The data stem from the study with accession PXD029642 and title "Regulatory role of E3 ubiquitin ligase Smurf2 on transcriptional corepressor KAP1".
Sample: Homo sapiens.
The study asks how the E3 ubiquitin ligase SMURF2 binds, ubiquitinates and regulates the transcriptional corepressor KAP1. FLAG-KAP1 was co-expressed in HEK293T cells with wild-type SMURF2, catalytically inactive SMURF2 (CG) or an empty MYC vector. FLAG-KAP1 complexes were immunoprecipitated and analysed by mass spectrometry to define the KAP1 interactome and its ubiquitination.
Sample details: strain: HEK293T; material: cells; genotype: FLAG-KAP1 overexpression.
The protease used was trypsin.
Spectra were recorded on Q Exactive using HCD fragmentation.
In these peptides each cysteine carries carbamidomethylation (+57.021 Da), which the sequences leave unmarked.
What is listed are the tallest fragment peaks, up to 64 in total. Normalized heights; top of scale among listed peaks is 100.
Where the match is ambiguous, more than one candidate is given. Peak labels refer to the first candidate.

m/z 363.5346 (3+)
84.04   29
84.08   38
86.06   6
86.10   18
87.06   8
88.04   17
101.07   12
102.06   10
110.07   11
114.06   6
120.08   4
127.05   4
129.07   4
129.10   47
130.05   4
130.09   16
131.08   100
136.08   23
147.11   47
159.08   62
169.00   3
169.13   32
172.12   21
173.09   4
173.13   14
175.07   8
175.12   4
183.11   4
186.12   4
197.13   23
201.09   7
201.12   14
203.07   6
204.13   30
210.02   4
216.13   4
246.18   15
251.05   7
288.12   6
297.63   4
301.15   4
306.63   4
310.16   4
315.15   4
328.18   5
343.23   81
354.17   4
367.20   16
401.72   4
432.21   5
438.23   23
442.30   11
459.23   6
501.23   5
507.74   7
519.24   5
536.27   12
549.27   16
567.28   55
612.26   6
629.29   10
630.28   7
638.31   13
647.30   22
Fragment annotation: y1 +K (147.11) | y2 +V (246.18) | y3 +P (343.23) | y3 2+ (172.12) | y4 +V (442.30) | b2 +DS (203.07) | b4 +KT (432.21) | b5 +S (519.24) | b6 +Q (647.30) | y1-H2O (129.10) | y1-NH3 (130.09) | b5-H2O (501.23) | b6-H2O (629.29) | b6-NH3 (630.28) | b6-H2O 2+ (315.15) | a1 (88.04) | a2 (175.07) | imm Q-NH3 (84.04) | imm K-NH3 (84.08) | imm Q (101.07)
Putative peptide: DSKTSQVPVK, 0.99
Mods: none; Formula: C46H81N13O17; Calculated mass: 1087.5873 Da; Share of listed intensity explained: 40%; Backbone bonds with an ion: 7 of 9; Protein: BTB/POZ domain-containing protein KCTD5 (KCTD5, Q9NXV2); Residues: 146-155; Protein's organism: Homo sapiens